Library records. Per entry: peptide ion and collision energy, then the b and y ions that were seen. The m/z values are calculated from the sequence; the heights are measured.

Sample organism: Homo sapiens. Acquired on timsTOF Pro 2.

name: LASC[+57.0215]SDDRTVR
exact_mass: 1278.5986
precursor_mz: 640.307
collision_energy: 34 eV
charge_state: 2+
mz: [1008.45, 1006.43, 905.38, 646.36, 634.25, 531.34]
intensity: [0.711, 0.889, 0.622, 1.000, 0.444, 0.689]
annotation: ["y8", "b9", "b8", "y5", "b6", "y4"]

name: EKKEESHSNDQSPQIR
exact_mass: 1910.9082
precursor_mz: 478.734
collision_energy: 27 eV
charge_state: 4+
mz: [869.41, 868.42, 827.89, 700.31, 656.79, 644.32, 600.35, 592.76, 535.25, 515.28, 513.31, 416.26, 366.18, 288.20]
intensity: [0.045, 0.288, 0.374, 0.419, 0.596, 0.232, 0.449, 1.000, 0.581, 0.389, 0.935, 0.712, 0.424, 0.303]
annotation: ["b15^2+", "b7", "y14^2+", "b12^2+", "b11^2+", "b5", "y5", "b10^2+", "b9^2+", "b4", "y4", "y3", "b6^2+", "y2"]

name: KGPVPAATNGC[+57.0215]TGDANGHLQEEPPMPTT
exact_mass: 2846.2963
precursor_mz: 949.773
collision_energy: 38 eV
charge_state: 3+
mz: [1265.58, 1233.54, 1151.53, 1103.00, 1038.48, 973.96, 901.40, 836.46, 772.35, 756.35, 643.31, 546.26, 382.24, 318.17, 221.11]
intensity: [0.552, 0.198, 0.250, 0.635, 0.250, 0.353, 0.151, 0.147, 0.270, 0.294, 1.000, 0.520, 0.385, 0.595, 0.591]
annotation: ["b25^2+", "y24^2+", "b23^2+", "b22^2+", "b21^2+", "b20^2+", "y8", "b9", "y7", "b16^2+", "y6", "y5", "b4", "y3", "y2"]

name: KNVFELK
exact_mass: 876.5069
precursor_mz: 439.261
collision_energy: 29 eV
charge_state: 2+
mz: [749.42, 731.41, 635.38, 618.32, 536.31]
intensity: [0.865, 0.716, 0.135, 0.716, 1.000]
annotation: ["y6", "b6", "y5", "b5", "y4"]

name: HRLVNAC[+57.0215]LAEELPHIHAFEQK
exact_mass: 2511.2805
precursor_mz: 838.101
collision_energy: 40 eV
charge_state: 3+
mz: [1477.74, 1406.72, 1293.64, 1219.66, 1183.59, 1164.59, 1119.57, 1110.07, 1106.57, 1035.55, 1009.52, 981.51, 964.51, 945.99, 877.46, 872.46, 851.43, 831.44, 759.38, 703.86, 691.40, 647.32, 622.32, 610.33, 553.79, 518.28, 506.32, 505.26, 482.76, 426.22, 407.25]
intensity: [0.307, 0.105, 0.331, 0.171, 0.043, 0.222, 0.128, 0.265, 0.315, 0.218, 0.097, 0.354, 0.175, 0.448, 0.315, 0.292, 0.323, 0.288, 0.284, 0.249, 0.210, 0.389, 0.234, 0.245, 1.000, 0.315, 0.230, 0.408, 0.436, 0.591, 0.257]
annotation: ["y12", "b12", "b11", "y10", "b20^2+", "b10", "b19^2+", "y19^2+", "y9", "b9", "y8", "b17^2+", "b8", "b16^2+", "b15^2+", "y7", "b7", "y14^2+", "y6", "b12^2+", "b6", "b11^2+", "y5", "y10^2+", "y9^2+", "b9^2+", "b4", "y8^2+", "b8^2+", "b7^2+", "b3"]

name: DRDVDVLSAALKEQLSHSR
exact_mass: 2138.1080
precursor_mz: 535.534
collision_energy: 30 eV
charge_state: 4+
mz: [1239.68, 1168.64, 1097.61, 1042.52, 984.52, 971.48, 900.44, 856.43, 813.41, 727.38, 720.40, 700.33, 663.86, 620.34, 601.26, 599.33, 584.83, 549.31, 492.76, 486.24, 486.24, 486.23, 428.72, 399.21, 387.16]
intensity: [0.225, 0.134, 0.174, 0.140, 0.177, 0.066, 0.137, 0.217, 0.214, 0.262, 0.333, 0.755, 0.396, 0.319, 1.000, 0.171, 0.256, 0.311, 0.288, 0.251, 0.199, 0.219, 0.285, 0.245, 0.254]
annotation: ["y11", "y10", "y9", "b10", "y8", "b9", "b8", "y7", "b7", "y6", "y13^2+", "b6", "y12^2+", "y11^2+", "b5", "y5", "y10^2+", "y9^2+", "y8^2+", "b9^2+", "y4", "b4", "y7^2+", "y3", "b3"]

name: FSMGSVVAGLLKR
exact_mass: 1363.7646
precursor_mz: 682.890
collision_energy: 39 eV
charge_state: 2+
mz: [1217.70, 1130.67, 999.63, 949.48, 942.61, 855.58, 836.40, 756.51, 657.44, 609.27, 586.40, 510.20, 416.30, 303.21, 235.11]
intensity: [0.296, 0.106, 0.425, 0.056, 0.363, 0.335, 0.296, 0.397, 0.698, 0.274, 0.586, 0.313, 0.413, 0.307, 1.000]
annotation: ["y12", "y11", "y10", "b10", "y9", "y8", "b9", "y7", "y6", "b6", "y5", "b5", "y3", "y2", "b2"]

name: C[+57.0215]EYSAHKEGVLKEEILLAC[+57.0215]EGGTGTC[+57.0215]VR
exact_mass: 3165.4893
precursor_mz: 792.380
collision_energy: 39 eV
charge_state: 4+
mz: [1096.45, 1036.03, 1005.41, 1000.51, 943.97, 936.42, 807.38, 750.36, 748.27, 637.80, 611.21, 592.29, 584.25, 548.73, 535.27, 503.21, 453.14]
intensity: [0.313, 0.291, 0.308, 0.192, 0.242, 0.412, 0.489, 0.374, 0.225, 0.417, 0.346, 0.428, 0.368, 1.000, 0.341, 0.615, 0.406]
annotation: ["y10", "b18^2+", "b8", "b17^2+", "b16^2+", "y9", "y8", "y7", "b6", "b11^2+", "b5", "y5", "y11^2+", "y10^2+", "y4", "b8^2+", "b3"]

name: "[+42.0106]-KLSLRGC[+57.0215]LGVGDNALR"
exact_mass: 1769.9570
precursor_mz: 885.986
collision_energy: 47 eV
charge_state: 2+
mz: [1183.66, 1126.64, 645.33, 640.41, 588.31, 473.28, 284.20]
intensity: [0.679, 0.827, 0.667, 0.963, 0.629, 1.000, 0.988]
annotation: ["b11", "b10", "y6", "b5", "y5", "y4", "b2"]

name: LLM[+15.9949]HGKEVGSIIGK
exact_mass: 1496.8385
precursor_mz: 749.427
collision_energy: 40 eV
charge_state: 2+
mz: [1294.72, 1181.63, 1124.64, 1068.55, 930.56, 802.47, 696.39, 673.42, 568.29, 511.27, 430.30, 204.13]
intensity: [0.756, 0.500, 0.622, 0.122, 0.512, 0.585, 0.744, 0.500, 0.110, 0.866, 1.000, 0.671]
annotation: ["b12", "b11", "y11", "b10", "y9", "y8", "b6", "y7", "b5", "b4", "y4", "y2"]

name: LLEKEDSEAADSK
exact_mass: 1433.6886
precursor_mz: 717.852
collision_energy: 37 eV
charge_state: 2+
mz: [1208.53, 1201.56, 1086.53, 1079.49, 1015.49, 951.39, 822.35, 728.38, 707.32, 613.36, 491.25, 356.22, 349.17, 234.14, 227.18]
intensity: [0.370, 0.279, 0.130, 0.162, 0.370, 0.208, 0.383, 0.305, 0.584, 0.662, 1.000, 0.539, 0.539, 0.636, 0.468]
annotation: ["y11", "b11", "b10", "y10", "b9", "y9", "y8", "b6", "y7", "b5", "y5", "b3", "y3", "y2", "b2"]

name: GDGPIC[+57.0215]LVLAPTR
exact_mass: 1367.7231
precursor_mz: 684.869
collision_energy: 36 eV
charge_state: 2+
mz: [1196.68, 1139.66, 1093.57, 1042.61, 996.52, 929.52, 925.48, 812.40, 769.49, 713.33, 656.41, 600.24, 557.34, 444.26, 440.21, 373.22, 327.13, 230.08]
intensity: [0.099, 0.051, 0.141, 0.165, 0.170, 0.869, 0.267, 0.469, 1.000, 0.473, 0.660, 0.342, 0.811, 0.828, 0.240, 0.718, 0.240, 0.294]
annotation: ["y11", "y10", "b11", "y9", "b10", "y8", "b9", "b8", "y7", "b7", "y6", "b6", "y5", "y4", "b5", "y3", "b4", "b3"]

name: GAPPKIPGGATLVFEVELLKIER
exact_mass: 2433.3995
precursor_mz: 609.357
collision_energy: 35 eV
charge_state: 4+
mz: [1275.73, 999.62, 947.53, 900.55, 744.45, 687.90, 658.42, 545.34, 500.31, 450.78, 417.25]
intensity: [0.221, 0.769, 0.653, 0.874, 0.874, 1.000, 0.516, 0.769, 0.779, 0.737, 0.684]
annotation: ["y10", "y8", "b11", "y7", "y12^2+", "y11^2+", "y5", "y4", "y8^2+", "y7^2+", "y3"]

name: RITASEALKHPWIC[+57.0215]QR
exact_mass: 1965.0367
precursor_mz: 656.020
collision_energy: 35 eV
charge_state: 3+
mz: [1107.63, 996.48, 970.57, 859.42, 842.47, 762.37, 729.39, 658.35, 654.85, 576.29, 562.79, 554.32, 498.75, 463.21, 430.22]
intensity: [0.466, 0.205, 0.219, 0.459, 0.329, 0.534, 0.151, 0.500, 0.726, 0.349, 0.911, 0.671, 1.000, 0.164, 0.658]
annotation: ["b10", "y7", "b9", "y6", "b8", "y5", "b7", "b6", "y10^2+", "y4", "y8^2+", "b10^2+", "y7^2+", "y3", "y6^2+"]